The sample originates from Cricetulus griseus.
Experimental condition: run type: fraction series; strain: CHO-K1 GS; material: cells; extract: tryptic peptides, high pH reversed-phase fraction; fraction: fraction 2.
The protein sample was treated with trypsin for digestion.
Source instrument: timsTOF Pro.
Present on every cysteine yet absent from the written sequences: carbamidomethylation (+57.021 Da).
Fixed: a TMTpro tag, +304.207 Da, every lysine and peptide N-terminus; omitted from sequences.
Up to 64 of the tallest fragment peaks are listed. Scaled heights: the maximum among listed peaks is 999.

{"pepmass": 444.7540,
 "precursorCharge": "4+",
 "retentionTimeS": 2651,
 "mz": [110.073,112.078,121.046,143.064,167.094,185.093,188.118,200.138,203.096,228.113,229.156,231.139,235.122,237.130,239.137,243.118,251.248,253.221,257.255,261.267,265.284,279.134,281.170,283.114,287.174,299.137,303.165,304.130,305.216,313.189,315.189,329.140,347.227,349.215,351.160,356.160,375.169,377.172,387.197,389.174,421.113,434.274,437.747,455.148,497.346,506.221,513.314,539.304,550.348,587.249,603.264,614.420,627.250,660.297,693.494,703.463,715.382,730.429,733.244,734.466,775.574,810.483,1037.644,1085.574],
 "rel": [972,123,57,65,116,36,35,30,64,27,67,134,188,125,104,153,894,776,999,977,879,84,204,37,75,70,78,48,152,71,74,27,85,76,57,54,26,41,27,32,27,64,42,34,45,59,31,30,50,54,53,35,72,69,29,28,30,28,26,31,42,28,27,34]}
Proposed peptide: EKLHGPDSER
Estimated probability: 90%
Alternatives: nothing close
Modifications: only the fixed ones
Calculated monoisotopic mass: 1774.9823 Da
Precursor error: +2.6 ppm
Share of listed intensity explained: 15%
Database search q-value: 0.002
Taxon: Cricetulus griseus
Assigned peaks:
110.07  imm(H)
305.22  cleaved tag
506.22  y4
550.35  b4-NH3^2+
603.26  y5
660.30  y6